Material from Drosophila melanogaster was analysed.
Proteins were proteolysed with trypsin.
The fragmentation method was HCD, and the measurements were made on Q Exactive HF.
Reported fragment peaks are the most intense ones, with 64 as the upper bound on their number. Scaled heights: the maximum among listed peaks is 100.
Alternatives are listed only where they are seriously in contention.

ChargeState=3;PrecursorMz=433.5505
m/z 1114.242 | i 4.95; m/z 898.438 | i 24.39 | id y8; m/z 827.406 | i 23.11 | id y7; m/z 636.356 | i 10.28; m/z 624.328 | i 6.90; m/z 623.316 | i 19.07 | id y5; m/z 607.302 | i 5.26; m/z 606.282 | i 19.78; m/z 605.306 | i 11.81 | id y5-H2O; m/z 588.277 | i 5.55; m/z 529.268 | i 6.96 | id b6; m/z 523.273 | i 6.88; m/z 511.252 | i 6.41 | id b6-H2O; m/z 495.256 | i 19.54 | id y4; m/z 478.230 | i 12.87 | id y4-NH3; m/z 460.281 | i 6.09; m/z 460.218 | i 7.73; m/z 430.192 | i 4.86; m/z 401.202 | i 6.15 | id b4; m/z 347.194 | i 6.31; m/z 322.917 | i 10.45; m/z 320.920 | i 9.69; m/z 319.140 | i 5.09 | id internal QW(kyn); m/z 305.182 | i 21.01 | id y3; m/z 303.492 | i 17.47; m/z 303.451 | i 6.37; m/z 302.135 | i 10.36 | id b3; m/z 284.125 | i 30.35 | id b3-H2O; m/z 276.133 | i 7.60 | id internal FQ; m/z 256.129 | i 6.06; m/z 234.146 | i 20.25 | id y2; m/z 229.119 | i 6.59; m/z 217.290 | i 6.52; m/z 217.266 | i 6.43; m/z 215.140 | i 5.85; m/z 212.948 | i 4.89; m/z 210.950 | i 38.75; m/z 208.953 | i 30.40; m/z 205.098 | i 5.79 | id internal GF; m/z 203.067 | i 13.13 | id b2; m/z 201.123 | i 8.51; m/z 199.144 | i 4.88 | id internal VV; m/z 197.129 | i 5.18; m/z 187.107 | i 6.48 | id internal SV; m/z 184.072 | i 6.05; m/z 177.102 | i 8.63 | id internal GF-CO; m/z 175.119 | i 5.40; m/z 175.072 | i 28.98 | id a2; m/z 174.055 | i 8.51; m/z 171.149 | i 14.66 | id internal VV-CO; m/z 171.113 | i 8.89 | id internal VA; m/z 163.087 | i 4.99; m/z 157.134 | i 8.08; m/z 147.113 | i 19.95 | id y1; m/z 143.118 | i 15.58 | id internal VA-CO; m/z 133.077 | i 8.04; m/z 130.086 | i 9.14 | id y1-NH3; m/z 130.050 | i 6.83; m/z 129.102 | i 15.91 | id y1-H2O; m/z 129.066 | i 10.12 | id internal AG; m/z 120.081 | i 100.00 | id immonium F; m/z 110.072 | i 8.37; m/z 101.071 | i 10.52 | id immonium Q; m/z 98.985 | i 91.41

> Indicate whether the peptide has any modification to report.
Yes, report oxidation to kynurenine on W9.

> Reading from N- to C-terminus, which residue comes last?
It is lysine (K).

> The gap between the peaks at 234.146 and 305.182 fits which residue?
Between the peaks lies a gap of 71.036, matching alanine (A), for which the residue mass is 71.037.

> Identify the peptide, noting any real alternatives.
DSVVAGFQW(kyn)ASK
Reliability: 90%

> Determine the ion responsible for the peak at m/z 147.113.
The ion y1 accounts for m/z 147.113: the last residue (K), charge 1+.

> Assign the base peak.
m/z 120.081: immonium F, the immonium ion of phenylalanine.

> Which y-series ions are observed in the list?
y1, y2, y3, y4, y5, y7 and y8.

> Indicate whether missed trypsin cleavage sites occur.
There are none.